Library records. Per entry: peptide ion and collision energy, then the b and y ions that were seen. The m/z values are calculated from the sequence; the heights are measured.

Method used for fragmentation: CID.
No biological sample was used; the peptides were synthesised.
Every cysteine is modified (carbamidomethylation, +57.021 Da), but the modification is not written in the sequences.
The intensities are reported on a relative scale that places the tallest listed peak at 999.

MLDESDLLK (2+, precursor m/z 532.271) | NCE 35
244.658  2 = y4(2+)
245.132  193 = b2
260.197  11 = y2
288.174  2 = y5(2+)
352.695  1 = y6(2+)
360.159  46 = b3
373.281  18 = y3
410.208  3 = y7(2+)
466.750  23 = y8(2+)
488.308  21 = y4
489.201  33 = b4
575.340  54 = y5
576.233  15 = b5
691.260  13 = b6
704.383  89 = y6
804.344  16 = b7
819.409  999 = y7
917.428  33 = b8
932.494  151 = y8

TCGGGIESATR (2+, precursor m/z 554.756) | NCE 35
175.119  10 = y1
262.086  228 = b2
276.167  31 = y2
282.143  1 = y5(2+)
319.107  34 = b3
347.204  36 = y3
367.196  1 = y7(2+)
376.129  25 = b4
424.217  4 = y9(2+)
433.150  24 = b5
434.236  141 = y4
504.232  167 = y10(2+)
546.234  121 = b6
563.278  268 = y5
675.277  38 = b7
676.362  78 = y6
733.384  93 = y7
762.309  11 = b8
790.405  146 = y8
833.346  14 = b9
847.427  999 = y9
934.393  10 = b10
1007.457  5 = y10

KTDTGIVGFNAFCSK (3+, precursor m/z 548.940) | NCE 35
173.092  65 = b3(2+)
230.150  36 = b2
234.145  165 = y2
252.127  38 = b5(2+)
271.126  34 = y4(2+)
308.669  32 = b6(2+)
345.177  60 = b3
358.203  280 = b7(2+)
363.666  144 = y6(2+)
386.714  319 = b8(2+)
394.175  281 = y3
437.200  396 = y7(2+)
446.225  390 = b4
460.248  587 = b9(2+)
465.711  477 = y8(2+)
503.246  337 = b5
515.245  791 = y9(2+)
517.269  986 = b10(2+)
541.244  999 = y4
600.298  290 = y11(2+)
612.281  596 = y5
616.330  805 = b6
626.322  517 = b12(2+)
650.821  173 = y12(2+)
706.337  366 = b13(2+)
708.335  440 = y13(2+)
715.398  774 = b7
726.324  596 = y6
749.853  313 = b14(2+)
758.859  233 = y14(2+)
772.420  350 = b8
873.392  214 = y7
919.488  145 = b9
930.414  290 = y8
1029.482  54 = y9
1033.531  59 = b10
1142.566  17 = y10

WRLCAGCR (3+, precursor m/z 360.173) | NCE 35
168.078  7 = y2(2+)
172.097  8 = b2(2+)
175.119  108 = y1
196.589  77 = y3(2+)
228.640  33 = b3(2+)
232.108  90 = y4(2+)
308.655  221 = b4(2+)
312.123  124 = y5(2+)
335.150  159 = y2
343.188  225 = b2
344.173  327 = b5(2+)
368.665  160 = y6(2+)
372.684  72 = b6(2+)
392.171  524 = y3
446.716  999 = y7(2+)
452.699  33 = b7(2+)
456.272  51 = b3
463.208  423 = y4
616.302  59 = b4
623.239  63 = y5
687.340  20 = b5
736.323  11 = y6
744.361  1 = b6

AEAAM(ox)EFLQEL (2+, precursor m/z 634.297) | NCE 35
201.087  39 = b2
261.145  231 = y2
272.124  61 = b3
343.161  91 = b4
389.203  432 = y3
490.197  452 = b5
502.287  516 = y4
619.239  565 = b6
649.356  266 = y5
766.308  605 = b7
778.398  278 = y6
879.392  938 = b8
925.434  70 = y7
996.471  42 = y8
1007.450  999 = b9
1067.508  28 = y9
1136.493  559 = b10

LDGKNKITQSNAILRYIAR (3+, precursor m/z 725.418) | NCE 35
229.118  9 = b2
246.156  3 = y2
286.140  2 = b3
359.240  4 = y3
385.232  5 = b7(2+)
396.248  47 = y6(2+)
414.235  14 = b4
452.790  10 = y7(2+)
488.309  12 = y8(2+)
499.785  6 = b9(2+)
522.303  21 = y4
528.278  43 = b5
543.301  6 = b10(2+)
545.330  15 = y9(2+)
588.846  72 = y10(2+)
600.323  9 = b11(2+)
635.841  17 = b12(2+)
652.875  108 = y11(2+)
656.373  44 = b6
678.405  9 = y5
692.383  33 = b13(2+)
703.399  740 = y12(2+)
748.925  3 = b14(2+)
759.941  788 = y13(2+)
769.457  31 = b7
791.489  5 = y6
823.989  626 = y14(2+)
826.976  16 = b15(2+)
870.504  13 = b8
881.010  999 = y15(2+)
904.573  16 = y7
908.507  11 = b16(2+)
945.058  35 = y16(2+)
965.049  40 = b17(2+)
973.568  104 = y17(2+)
975.610  4 = y8
998.563  10 = b9
1000.568  90 = b18(2+)
1031.082  16 = y18(2+)
1085.595  2 = b10
1089.653  3 = y9
1176.685  2 = y10
1199.638  2 = b11
1270.675  4 = b12
1304.743  1 = y11
1383.759  2 = b13
1405.791  1 = y12
1652.944  1 = b15

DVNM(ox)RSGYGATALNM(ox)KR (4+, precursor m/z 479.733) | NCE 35
152.111  2 = y2(2+)
175.119  46 = y1
188.769  7 = y4(3+)
215.103  394 = b2
226.464  13 = y5(3+)
250.143  6 = y6(3+)
282.650  13 = y4(2+)
303.214  21 = y2
307.504  29 = y8(3+)
316.645  44 = b5(2+)
326.511  7 = y9(3+)
329.146  54 = b3
339.192  43 = y5(2+)
360.161  56 = b6(2+)
374.710  45 = y6(2+)
380.866  199 = y10(3+)
388.671  101 = b7(2+)
425.234  166 = y7(2+)
428.884  50 = y12(3+)
450.249  48 = y3
460.753  249 = y8(2+)
470.203  461 = b8(2+)
480.917  6 = y13(3+)
489.263  999 = y9(2+)
498.714  24 = b9(2+)
529.929  639 = y14(3+)
534.232  62 = b10(2+)
564.292  78 = y4
570.795  238 = y10(2+)
581.271  35 = b16(3+)
599.306  354 = y11(2+)
620.275  39 = b12(2+)
632.282  44 = b5
642.822  161 = y12(2+)
677.376  37 = y5
719.314  13 = b6
748.413  18 = y6
776.336  55 = b7
794.390  5 = y14(2+)
807.356  2 = b15(2+)
849.461  4 = y7
851.412  3 = y15(2+)
871.403  2 = b16(2+)
900.946  1 = y16(2+)
920.498  1 = y8
939.399  10 = b8
996.420  1 = b9

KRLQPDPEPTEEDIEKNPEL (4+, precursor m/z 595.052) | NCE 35
208.471  2 = b5(3+)
246.813  3 = b6(3+)
261.145  8 = y2
279.164  7 = b7(3+)
285.203  6 = b2
300.671  3 = y5(2+)
312.203  3 = b5(2+)
322.179  1 = b8(3+)
358.197  114 = y3
365.193  23 = y6(2+)
369.716  45 = b6(2+)
388.212  7 = b10(3+)
398.287  3 = b3
418.243  4 = b7(2+)
421.735  68 = y7(2+)
431.226  4 = b11(3+)
472.240  51 = y4
474.240  46 = b12(3+)
479.248  44 = y8(2+)
482.764  55 = b8(2+)
512.583  119 = b13(3+)
526.346  25 = b4
531.291  21 = b9(2+)
550.277  330 = b14(3+)
581.814  70 = b10(2+)
600.335  63 = y5
608.291  6 = y10(2+)
623.399  6 = b5
635.990  129 = b16(3+)
646.336  171 = b11(2+)
674.004  479 = b17(3+)
706.355  85 = b18(3+)
707.341  12 = y12(2+)
710.857  183 = b12(2+)
729.378  308 = y6
738.426  46 = b6
768.370  999 = b13(2+)
771.862  30 = y13(2+)
820.388  36 = y14(2+)
824.912  180 = b14(2+)
835.478  9 = b7
842.462  32 = y7
889.434  85 = b15(2+)
926.428  4 = y16(2+)
953.481  177 = b16(2+)
957.489  17 = y8
964.521  1 = b8
990.458  2 = y17(2+)
1010.503  7 = b17(2+)
1061.574  8 = b9
1086.531  2 = y9

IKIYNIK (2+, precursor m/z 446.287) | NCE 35
147.113  18 = y1
242.186  162 = b2
260.197  9 = y2
269.155  1 = y4(2+)
325.697  1 = y5(2+)
355.270  55 = b3
373.234  3 = b6(2+)
374.240  21 = y3
389.745  318 = y6(2+)
518.334  6 = b4
537.303  182 = y4
632.377  13 = b5
650.387  999 = y5
745.461  38 = b6
778.482  53 = y6